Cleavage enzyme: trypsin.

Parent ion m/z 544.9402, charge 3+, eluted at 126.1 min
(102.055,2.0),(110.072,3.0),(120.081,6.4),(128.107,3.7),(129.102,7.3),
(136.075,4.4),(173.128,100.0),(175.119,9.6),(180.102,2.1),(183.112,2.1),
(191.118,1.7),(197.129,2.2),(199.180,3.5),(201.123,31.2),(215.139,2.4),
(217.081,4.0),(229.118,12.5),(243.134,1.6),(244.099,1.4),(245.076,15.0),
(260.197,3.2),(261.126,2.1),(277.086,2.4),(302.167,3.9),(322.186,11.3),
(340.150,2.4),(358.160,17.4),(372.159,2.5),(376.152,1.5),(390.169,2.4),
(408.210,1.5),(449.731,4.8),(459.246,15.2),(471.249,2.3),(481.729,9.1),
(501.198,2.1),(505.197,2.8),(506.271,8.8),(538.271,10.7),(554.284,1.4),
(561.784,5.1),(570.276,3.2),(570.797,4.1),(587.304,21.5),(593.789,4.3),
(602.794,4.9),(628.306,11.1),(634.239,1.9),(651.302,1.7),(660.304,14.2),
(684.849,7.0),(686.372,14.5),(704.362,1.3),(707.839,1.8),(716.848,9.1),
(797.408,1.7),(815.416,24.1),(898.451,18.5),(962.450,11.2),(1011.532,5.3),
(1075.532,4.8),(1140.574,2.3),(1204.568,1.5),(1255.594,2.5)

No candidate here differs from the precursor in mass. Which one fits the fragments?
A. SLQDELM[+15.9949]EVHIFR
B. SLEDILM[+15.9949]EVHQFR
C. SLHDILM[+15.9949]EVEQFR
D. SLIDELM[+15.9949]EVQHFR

D, SLIDELM[+15.9949]EVQHFR. Number of matched b and y ions: 4 for A, 12 for B, 4 for C and 16 for D.

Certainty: confident, 99%
Peaks accounted for:
  102.055 imm(E)
  110.072 imm(H)
  120.081 imm(F)
  173.128 a2
  175.119 y1
  183.112 b2-H2O
  201.123 b2
  215.139 int EL-CO
  217.081 int DE-CO
  229.118 int ID
  243.134 int EL
  245.076 int DE
  261.126 int LM[+15.9949]
  277.086 int M[+15.9949]E
  322.186 y2
  340.150 int IDE-H2O
  358.160 int IDE
  372.159 int ELM[+15.9949]-H2O
  376.152 int M[+15.9949]EV
  390.169 int ELM[+15.9949]
  408.210 y6++
  449.731 y7-CH4SO++
  459.246 y3
  481.729 y7++
  505.197 int DELM[+15.9949]
  506.271 y8-CH4SO++
  538.271 y8++
  570.276 y4-NH3
  570.797 y9-CH4SO++
  587.304 y4
  593.789 y9-H2O++
  602.794 y9++
  628.306 y10-CH4SO++
  651.302 y10-H2O++
  660.304 y10++
  684.849 y11-CH4SO++
  686.372 y5
  707.839 y11-H2O++
  716.848 y11++
  797.408 y6-H2O
  815.416 y6
  898.451 y7-CH4SO
  962.450 y7
  1011.532 y8-CH4SO
  1075.532 y8
  1140.574 y9-CH4SO
  1204.568 y9